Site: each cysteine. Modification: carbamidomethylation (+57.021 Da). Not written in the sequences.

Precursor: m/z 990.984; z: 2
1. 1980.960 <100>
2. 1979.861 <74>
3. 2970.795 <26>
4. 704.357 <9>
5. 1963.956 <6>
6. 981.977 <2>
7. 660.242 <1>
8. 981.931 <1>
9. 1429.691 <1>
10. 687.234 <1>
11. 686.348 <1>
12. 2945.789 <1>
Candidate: HTYDTALEVTEAFGSAIR (0.60)
Measured neutral mass: 1979.953 Da
Interpreted peaks: 1980.960 -> p, 981.977 -> p-H2O++

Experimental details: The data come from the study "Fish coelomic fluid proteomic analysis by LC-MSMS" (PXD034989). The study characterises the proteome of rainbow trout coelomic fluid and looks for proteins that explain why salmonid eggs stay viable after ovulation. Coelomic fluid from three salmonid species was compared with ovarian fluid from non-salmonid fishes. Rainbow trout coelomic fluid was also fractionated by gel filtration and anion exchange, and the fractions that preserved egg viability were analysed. Proteins were digested with trypsin. The spectra were recorded on timsTOF Pro.